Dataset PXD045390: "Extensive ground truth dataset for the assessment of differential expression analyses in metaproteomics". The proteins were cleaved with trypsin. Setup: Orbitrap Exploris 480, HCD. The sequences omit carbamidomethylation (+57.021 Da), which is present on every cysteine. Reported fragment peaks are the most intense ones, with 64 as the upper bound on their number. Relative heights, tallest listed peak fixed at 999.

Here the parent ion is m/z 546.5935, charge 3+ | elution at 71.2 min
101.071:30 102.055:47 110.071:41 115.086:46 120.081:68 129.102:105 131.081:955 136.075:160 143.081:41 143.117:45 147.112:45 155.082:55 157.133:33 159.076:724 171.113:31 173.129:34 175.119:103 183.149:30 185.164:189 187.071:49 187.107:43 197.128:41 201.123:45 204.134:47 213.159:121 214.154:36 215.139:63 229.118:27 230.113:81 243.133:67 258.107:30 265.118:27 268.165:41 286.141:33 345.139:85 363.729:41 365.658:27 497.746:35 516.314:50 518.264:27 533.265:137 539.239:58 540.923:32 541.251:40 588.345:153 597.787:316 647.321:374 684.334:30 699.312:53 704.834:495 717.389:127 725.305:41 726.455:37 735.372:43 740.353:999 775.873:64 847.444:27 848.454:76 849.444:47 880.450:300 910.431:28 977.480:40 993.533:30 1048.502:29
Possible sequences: {"SAADVEALRGEFGCR": "confident"}
Mods: only the fixed ones; Molecular formula: C67H108N22O24S; Error: -2.5 ppm; Intensity explained: 67%; Bonds covered: 10 of 14; Order not shown by the fragments: L8-R9, G10-E11, F12-C14
Fragment ions:
y1	175.119
y4	539.239
y6	725.305
y8²⁺	497.746
y9²⁺	533.265
y10²⁺	597.787
y11²⁺	647.321
y12²⁺	704.834
y13²⁺	740.353
y14²⁺	775.873
b2	159.076
b3	230.113
b4	345.139
y9-NH3	1048.502
a2	131.081
p-NH3³⁺	540.923
internal AA-CO	115.086
internal AA	143.081
internal AD	187.071
internal VE-CO	201.123
internal VE	229.118
internal AAD	258.107
internal ADV	286.141
E immonium	102.055
F immonium	120.081
Probably co-isolated: VLYEGGLSVR/2 at m/z 546.81, with b2 213.159, y6 588.345, y7 717.389, y8 880.450, y9 993.533